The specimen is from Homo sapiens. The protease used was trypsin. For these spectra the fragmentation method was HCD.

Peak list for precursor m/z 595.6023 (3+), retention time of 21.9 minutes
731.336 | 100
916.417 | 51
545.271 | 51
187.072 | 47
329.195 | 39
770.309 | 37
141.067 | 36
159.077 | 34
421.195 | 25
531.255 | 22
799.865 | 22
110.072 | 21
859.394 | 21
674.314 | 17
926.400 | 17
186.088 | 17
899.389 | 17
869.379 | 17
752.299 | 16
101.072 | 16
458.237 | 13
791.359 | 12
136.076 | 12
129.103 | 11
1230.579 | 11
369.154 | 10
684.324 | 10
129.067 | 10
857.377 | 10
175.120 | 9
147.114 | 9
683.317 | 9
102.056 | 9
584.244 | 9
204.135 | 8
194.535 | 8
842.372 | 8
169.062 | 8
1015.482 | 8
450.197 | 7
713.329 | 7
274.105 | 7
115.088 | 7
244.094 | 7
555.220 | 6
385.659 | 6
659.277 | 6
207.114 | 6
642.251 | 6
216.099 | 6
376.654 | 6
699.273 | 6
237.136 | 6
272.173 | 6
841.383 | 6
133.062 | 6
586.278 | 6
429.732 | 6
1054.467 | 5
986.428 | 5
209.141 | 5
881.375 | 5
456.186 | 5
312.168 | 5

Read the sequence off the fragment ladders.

A neutral mass of 1783.785 Da follows from the precursor at m/z 595.6023 with charge 3+.

y series (read from the C-terminus; start 19.018, water plus a proton):
y1 175.120: +156.102 = R
y2 272.173: +97.053 = P
y3 329.195: +57.022 = G
y4 458.237: +129.042 = E
y5 545.271: +87.034 = S
y6 674.314: +129.043 = possibly E
y7 731.336: +57.022 = G
y8 859.394: +128.058 = Q
y9 916.417: +57.023 = G
y10 1015.482: +99.065 = V
y12 1230.579: +215.097 = a gap that may be N + T, or Q + S (this step gives no order)
Intact peptide (MH+) less the final y ion: 554.21 = a gap, not read here

Starting from a proton (1.007), the b series reads from the N-terminus:
b? 187.072: +186.065 = a gap that may be W, or A + D, or E + G (this step gives no order)
b? 274.105: +87.033 = S
b? 555.220: +281.115 = a gap, not read here
b? 642.251: +87.031 = S
b? 770.309: +128.058 = Q
b? 869.379: +99.070 = V
b? 926.400: +57.021 = G
b? 1054.467: +128.067 = Q

These singly charged ions give only part of the sequence: {186.065}S{281.115}SQVGQG{129.043}SEGPR.

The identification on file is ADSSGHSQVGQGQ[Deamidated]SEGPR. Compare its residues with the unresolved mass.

Gap 186.065 -> AD (186.064)
Gap 281.115 -> SGH (281.112)
Gap 129.043 -> Q[Deamidated] (129.043)
Calculated mass 1783.772 Da; observed 1783.785 Da.

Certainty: 99%
Annotation:
y7: 731.34
y9: 916.42
y5: 545.27
b2: 187.07
y3: 329.20
b8: 770.31
a2: 159.08
y8-H2O²⁺: 421.20
y16²⁺: 799.87
imm H: 110.07
y8: 859.39
y6: 674.31
b10: 926.40
GQ internal: 186.09
y9-NH3: 899.39
b9: 869.38
b8-H2O: 752.30
imm Q: 101.07
y4: 458.24
y16-NH3²⁺: 791.36
y12: 1230.58
SSGH internal: 369.15
y13²⁺: 684.32
y17²⁺: 857.38
y1: 175.12
imm E: 102.06
y8-NH3: 842.37
b2-H2O: 169.06
y10: 1015.48
y9-NH3²⁺: 450.20
y7-H2O: 713.33
b3: 274.11
b6: 555.22
b8²⁺: 385.66
b7: 642.25
SQ internal: 216.10
b8-H2O²⁺: 376.65
y2: 272.17
y8-H2O: 841.38
b11: 1054.47
y3-NH3: 312.17